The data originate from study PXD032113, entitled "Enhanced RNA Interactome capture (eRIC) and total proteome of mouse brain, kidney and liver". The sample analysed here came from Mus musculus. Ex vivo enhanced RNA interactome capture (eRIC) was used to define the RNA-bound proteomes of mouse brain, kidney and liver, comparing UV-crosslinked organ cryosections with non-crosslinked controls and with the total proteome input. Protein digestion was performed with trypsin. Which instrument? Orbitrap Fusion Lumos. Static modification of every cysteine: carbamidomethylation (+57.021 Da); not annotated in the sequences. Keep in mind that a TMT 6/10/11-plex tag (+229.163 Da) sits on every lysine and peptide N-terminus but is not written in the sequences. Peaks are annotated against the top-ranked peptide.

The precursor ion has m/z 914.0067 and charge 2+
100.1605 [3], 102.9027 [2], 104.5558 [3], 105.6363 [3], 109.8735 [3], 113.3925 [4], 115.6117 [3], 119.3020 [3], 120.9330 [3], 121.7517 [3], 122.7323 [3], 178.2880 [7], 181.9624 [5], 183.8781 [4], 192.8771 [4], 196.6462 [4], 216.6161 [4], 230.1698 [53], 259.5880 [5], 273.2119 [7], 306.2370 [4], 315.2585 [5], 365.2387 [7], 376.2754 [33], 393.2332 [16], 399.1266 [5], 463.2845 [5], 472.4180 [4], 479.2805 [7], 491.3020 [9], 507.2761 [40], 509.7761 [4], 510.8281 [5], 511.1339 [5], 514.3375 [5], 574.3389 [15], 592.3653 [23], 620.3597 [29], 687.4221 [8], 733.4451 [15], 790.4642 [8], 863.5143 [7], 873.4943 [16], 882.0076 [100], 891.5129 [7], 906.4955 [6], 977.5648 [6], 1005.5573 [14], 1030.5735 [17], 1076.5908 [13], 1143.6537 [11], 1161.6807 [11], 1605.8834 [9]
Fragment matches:
mz,ion
230.1698,intact tag
365.2387,a1
376.2754,y1
393.2332,b1
479.2805,a2
491.3020,y2
507.2761,b2
574.3389,y3-CH4SO
592.3653,a3
620.3597,b3
687.4221,y4-CH4SO
733.4451,b4
790.4642,b5
863.5143,a6
873.4943,b6-H2O
882.0076,precursor-CH4SO²⁺
891.5129,b6
977.5648,a7
1005.5573,b7
1030.5735,y8-CH4SO
1076.5908,b8
1143.6537,y9-CH4SO
Best hit: YNILGTNAIM(ox)DK
ID confidence: 0.99
Formula: C75[13C]8H137N17[15N]2O24S
Mass error: -1.4 ppm
Share of listed intensity explained: 77%
Bonds covered: 10 of 11
Source protein: Heterogeneous nuclear ribonucleoprotein U-like protein 1 (Hnrnpul1, Q8VDM6)
Organism: Mus musculus
Residues the ladder does not order: I9-M10